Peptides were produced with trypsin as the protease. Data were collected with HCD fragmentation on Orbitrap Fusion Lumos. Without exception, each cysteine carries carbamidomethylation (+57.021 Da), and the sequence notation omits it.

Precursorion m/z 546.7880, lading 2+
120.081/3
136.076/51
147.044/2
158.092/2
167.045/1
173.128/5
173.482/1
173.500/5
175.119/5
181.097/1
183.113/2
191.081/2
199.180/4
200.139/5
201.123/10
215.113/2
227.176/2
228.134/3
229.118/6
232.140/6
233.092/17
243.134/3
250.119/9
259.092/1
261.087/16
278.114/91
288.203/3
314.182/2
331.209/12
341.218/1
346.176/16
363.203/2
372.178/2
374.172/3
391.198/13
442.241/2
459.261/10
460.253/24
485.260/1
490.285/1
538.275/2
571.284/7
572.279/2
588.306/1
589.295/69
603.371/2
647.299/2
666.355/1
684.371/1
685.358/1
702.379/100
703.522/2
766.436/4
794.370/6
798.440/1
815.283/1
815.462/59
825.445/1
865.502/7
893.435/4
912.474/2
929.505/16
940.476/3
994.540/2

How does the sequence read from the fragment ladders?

The precursor at m/z 546.7880 with charge 2+ has a neutral mass of 1091.561 Da.

In the y series, reading runs from the C-terminus and begins at water plus a proton (19.018):
y1 175.119: +156.101 = R
y2 232.140: +57.021 = G
y3 331.209: +99.069 = V
y4 460.253: +129.044 = E
y5 589.295: +129.042 = E
y6 702.379: +113.084 = L/I
y7 815.462: +113.083 = L/I
y8 929.505: +114.043 = N
Mass difference, last y ion to MH+: 163.06 = Y

Beginning at a proton (1.007), read the b ions from the N-terminus:
b2 278.114: +277.107 = a gap that could be N + Y
b3 391.198: +113.084 = L/I

matched_peptide = YNILEEVGR; calculated_mass = 1091.561 Da. The ladders do not distinguish L from I.

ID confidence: 0.99
Fragment assignments: immonium Y (136.076) | y1-NH3+ (158.092) | y1+ (175.119) | internal IL-CO (199.180) | internal NI-CO (200.139) | internal EV-CO (201.123) | y2-NH3+ (215.113) | internal IL (227.176) | internal NI (228.134) | internal EV (229.118) | y2+ (232.140) | internal LE (243.134) | a2+ (250.119) | internal EE (259.092) | b2-NH3+ (261.087) | b2+ (278.114) | y3-NH3+ (314.182) | y3+ (331.209) | internal NIL (341.218) | a3+ (363.203) | internal LEE (372.178) | b3-NH3+ (374.172) | b3+ (391.198) | y4-H2O+ (442.241) | y4+ (460.253) | internal ILEE (485.260) | precursor-NH3++ (538.275) | y5-H2O+ (571.284) | y5+ (589.295) | y6-H2O+ (684.371) | y6-NH3+ (685.358) | y6+ (702.379) | y7-NH3+ (798.440) | y7+ (815.462) | y8-NH3+ (912.474) | y8+ (929.505)